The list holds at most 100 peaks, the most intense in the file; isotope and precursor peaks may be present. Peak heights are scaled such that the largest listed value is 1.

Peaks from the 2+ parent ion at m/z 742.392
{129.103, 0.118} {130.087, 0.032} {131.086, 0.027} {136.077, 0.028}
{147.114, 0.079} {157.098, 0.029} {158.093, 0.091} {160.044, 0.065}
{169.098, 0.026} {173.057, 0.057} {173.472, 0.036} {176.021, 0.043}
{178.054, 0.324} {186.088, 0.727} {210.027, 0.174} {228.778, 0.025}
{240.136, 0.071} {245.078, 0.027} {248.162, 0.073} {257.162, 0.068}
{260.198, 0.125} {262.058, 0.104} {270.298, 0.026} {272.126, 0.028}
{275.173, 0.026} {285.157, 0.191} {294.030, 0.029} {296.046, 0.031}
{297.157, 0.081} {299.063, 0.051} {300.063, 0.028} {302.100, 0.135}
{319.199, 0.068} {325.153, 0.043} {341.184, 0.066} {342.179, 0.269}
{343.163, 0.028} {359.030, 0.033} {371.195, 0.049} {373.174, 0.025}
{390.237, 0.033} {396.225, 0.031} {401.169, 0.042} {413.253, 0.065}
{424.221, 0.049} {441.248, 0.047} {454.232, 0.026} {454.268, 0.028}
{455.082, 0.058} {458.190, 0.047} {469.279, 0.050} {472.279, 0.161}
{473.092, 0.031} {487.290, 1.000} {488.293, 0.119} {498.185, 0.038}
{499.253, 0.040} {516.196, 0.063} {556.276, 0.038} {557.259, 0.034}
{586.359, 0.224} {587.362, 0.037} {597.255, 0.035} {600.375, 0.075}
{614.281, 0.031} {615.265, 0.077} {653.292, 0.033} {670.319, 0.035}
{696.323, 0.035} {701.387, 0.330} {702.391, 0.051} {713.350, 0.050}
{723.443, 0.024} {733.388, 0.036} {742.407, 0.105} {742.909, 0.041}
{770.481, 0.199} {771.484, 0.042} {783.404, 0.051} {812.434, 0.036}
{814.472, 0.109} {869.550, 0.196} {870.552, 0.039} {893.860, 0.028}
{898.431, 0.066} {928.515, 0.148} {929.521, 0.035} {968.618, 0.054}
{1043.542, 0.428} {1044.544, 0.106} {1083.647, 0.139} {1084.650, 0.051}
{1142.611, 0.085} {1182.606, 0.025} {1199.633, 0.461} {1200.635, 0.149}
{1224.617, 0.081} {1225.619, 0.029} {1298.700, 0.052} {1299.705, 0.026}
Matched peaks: 147.11 [y1 +K], 248.16 [y2 +T], 319.20 [y3 +A], 390.24 [y4 +A], 487.29 [y5 +P], 586.36 [y6 +V], 701.39 [y7 +D], 814.47 [y8 +I], 928.52 [y9 +N], 1043.54 [y10 +D], 1142.61 [y11 +V], 1199.63 [y12 +G], 1298.70 [y13 +V], 186.09 [b2 +[+57.0215]-AG], 285.16 [b3 +V], 342.18 [b4 +G], 441.25 [b5 +V], 556.28 [b6 +D], 670.32 [b7 +N], 783.40 [b8 +I], 898.43 [b9 +D], 129.10 [y1-18], 130.09 [y1-17], 469.28 [y5-18], 1182.61 [y12-17], 653.29 [b7-17], 158.09 [a2], 257.16 [a3], 413.25 [a5], 733.39 [parent-18(2+)], 157.10 [int GV], 169.10 [int PA], 240.14 [int PAA], 272.13 [int GVD], 341.18 [int PAAT], 343.16 [int DNI], 371.20 [int VGVD], 458.19 [int DNID], 488.29 [y5 iso1], 587.36 [y6 iso1], 702.39 [y7 iso1], 929.52 [y9 iso1], 1044.54 [y10 iso1], 1200.64 [y12 iso1], 1299.71 [y13 iso1]
Likeliest peptide: [+57.0215]-AGVGVDNIDVPAATK [likely]
Observed mass: 1482.769 Da

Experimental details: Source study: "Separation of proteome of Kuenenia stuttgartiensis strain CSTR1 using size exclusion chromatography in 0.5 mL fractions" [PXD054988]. The sample was taken from Candidatus Kuenenia stuttgartensis. Sample conditions: run type: fraction series; strain: CSTR1; material: cell extract; extract: size exclusion fraction F18 (0.5 mL); fraction: F18. Proteolytic enzyme: trypsin. Precursors were fragmented using HCD; instrument: Orbitrap Fusion.